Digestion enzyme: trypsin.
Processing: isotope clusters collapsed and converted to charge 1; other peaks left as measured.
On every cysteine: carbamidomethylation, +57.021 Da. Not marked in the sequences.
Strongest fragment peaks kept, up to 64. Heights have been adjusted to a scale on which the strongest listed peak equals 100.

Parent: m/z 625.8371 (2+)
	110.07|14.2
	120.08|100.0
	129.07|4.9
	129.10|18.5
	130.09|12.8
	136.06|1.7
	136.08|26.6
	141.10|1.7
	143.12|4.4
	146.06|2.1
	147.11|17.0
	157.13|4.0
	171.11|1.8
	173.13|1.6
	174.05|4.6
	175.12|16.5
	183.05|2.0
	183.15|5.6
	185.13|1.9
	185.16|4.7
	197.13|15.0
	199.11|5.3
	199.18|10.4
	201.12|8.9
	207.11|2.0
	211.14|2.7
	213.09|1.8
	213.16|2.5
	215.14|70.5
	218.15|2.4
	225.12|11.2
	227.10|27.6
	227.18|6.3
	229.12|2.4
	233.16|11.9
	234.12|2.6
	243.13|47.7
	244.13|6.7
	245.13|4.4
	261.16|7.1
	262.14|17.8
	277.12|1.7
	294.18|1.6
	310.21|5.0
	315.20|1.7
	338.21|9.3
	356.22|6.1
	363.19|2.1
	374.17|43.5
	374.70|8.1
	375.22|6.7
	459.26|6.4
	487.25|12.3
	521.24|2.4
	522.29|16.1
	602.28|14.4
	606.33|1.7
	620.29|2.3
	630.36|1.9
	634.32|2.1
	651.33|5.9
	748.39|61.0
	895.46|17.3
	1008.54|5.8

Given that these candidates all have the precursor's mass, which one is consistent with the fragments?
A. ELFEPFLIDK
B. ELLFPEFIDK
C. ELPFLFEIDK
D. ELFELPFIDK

Option B. b and y ions with a match: 5 for A, 10 for B, 7 for C and 6 for D.

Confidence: very strong
Assigned peaks:
147.11	y_1
262.14	y_2
375.22	y_3
522.29	y_4
748.39	y_6
374.70	y_6^2
895.46	y_7
1008.54	y_8
243.13	b_2
356.22	b_3
129.10	y_1-18
130.09	y_1-17
244.13	y_2-18
225.12	b_2-18
338.21	b_3-18
215.14	a_2
199.11	internal PE-28
199.18	internal LL-28
201.12	internal ID-28
227.10	internal PE
227.18	internal LL
229.12	internal ID
233.16	internal LF-28
245.13	internal FP
261.16	internal LF
277.12	internal EF
374.17	internal FPE
487.25	internal LFPE
521.24	internal FPEF
602.28	internal PEFID
120.08	Imm-F